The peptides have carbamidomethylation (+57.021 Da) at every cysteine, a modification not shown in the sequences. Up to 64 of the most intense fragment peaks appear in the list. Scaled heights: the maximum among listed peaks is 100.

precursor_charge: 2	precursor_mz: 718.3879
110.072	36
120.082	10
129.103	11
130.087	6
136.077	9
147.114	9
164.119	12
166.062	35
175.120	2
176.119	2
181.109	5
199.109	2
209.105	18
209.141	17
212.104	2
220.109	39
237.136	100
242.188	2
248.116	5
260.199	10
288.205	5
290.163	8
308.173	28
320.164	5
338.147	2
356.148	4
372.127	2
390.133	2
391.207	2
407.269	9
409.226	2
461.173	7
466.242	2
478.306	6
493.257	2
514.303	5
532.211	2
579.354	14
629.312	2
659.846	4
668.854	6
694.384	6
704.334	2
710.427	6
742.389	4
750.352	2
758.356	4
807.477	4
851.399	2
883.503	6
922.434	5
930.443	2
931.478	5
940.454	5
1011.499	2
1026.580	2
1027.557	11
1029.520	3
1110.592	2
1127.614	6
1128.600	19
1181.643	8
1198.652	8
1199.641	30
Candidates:
* VHATGYIN[Deamidated]TAFLK: confident, 99%
PTMs: deamidation on N8
Formula: C67H102N16O19
Calculated monoisotopic mass: 1434.7507 Da
From protein: Amine oxidase [copper-containing] 2 (AOC2, O75106)
Residues: 483-495
Order not fixed by the main ion series: none
Fragment annotation:
immonium H 110.072
immonium F 120.082
y1-H2O 129.103
y1-NH3 130.087
immonium Y 136.077
y1 147.114
internal-HA-CO 181.109
internal-HA 209.105
a2 209.141
b2 237.136
y2-H2O 242.188
y2 260.199
b3-H2O 290.163
b3 308.173
internal-TAF 320.164
b4-H2O 391.207
y3 407.269
b4 409.226
b5 466.242
y4 478.306
y5 579.354
b6 629.312
y12-H2O++ 659.846
y12++ 668.854
y6 694.384
b7 742.389
y7 807.477
b9-H2O 940.454
b10-H2O 1011.499
y9 1027.557
b10 1029.520
y10-H2O 1110.592
y10 1128.600
y11-H2O 1181.643
y11 1199.641

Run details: The sample was obtained from Homo sapiens. Enzyme: trypsin. The method of fragmentation was HCD.